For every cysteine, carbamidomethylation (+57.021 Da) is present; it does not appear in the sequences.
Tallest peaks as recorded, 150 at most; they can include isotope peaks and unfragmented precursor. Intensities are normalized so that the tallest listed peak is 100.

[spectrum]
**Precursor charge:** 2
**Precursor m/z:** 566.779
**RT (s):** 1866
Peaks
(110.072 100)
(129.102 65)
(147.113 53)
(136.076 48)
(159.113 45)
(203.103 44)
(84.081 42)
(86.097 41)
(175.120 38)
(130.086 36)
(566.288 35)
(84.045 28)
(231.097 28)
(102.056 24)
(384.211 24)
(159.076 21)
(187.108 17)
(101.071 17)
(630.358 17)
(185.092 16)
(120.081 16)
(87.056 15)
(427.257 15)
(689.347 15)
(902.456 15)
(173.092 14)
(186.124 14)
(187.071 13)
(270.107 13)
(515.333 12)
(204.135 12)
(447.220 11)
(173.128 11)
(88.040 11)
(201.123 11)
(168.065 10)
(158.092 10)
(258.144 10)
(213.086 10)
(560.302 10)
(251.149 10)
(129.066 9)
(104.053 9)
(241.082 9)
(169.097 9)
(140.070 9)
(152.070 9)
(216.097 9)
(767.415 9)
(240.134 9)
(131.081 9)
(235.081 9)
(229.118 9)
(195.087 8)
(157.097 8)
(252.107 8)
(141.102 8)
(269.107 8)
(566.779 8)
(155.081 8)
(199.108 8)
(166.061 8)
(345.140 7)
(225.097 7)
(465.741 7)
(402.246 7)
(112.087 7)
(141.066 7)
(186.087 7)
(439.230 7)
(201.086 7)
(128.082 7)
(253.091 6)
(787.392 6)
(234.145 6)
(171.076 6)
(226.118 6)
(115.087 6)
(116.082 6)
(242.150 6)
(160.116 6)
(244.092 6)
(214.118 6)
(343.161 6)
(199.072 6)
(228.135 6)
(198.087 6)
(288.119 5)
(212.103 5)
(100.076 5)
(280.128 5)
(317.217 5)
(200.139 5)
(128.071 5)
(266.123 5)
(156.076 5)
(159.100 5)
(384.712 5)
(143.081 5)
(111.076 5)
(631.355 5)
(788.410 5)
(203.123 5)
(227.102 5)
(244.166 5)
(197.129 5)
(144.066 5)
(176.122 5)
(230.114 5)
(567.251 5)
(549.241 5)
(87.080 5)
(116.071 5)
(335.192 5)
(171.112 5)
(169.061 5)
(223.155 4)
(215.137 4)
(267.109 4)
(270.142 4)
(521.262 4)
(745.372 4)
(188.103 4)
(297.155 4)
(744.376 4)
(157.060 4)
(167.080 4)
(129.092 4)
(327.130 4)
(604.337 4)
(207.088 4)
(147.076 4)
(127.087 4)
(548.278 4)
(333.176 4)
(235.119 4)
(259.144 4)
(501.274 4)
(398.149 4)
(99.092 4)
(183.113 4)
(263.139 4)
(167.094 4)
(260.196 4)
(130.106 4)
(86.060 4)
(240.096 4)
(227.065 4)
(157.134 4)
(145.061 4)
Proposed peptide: TENVEINGEK
Probability: 0.99
Modified residues: none; Molecular formula: C46H77N13O20; Monoisotopic mass: 1131.5408 Da; Cleavages seen: 7 of 9; Precursor neutral mass: 1131.543 Da; Residues the ladder does not order: T1-E2, G8-E9
Annotation:
y1: 147.113
y3: 333.176
y4: 447.220
y5: 560.302
y6: 689.347
y7: 788.410
y8: 902.456
b2: 231.097
b3: 345.140
y1-18: 129.102
y1-17: 130.086
y2-18: 258.144
b2-18: 213.086
b3-18: 327.130
a2: 203.103
precursor^2: 566.779
internal-ENV: 343.161
immonium E-18: 84.045
immonium K-17: 84.081
immonium L/I: 86.097
immonium N: 87.056
immonium E: 102.056
y1-18 iso1: 130.106

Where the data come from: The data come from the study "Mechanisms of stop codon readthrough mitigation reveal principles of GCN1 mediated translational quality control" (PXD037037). Organisms in this study: Caenorhabditis elegans and Homo sapiens. The proteins were cleaved with trypsin. MS instrument: Q Exactive HF | fragmentation: HCD.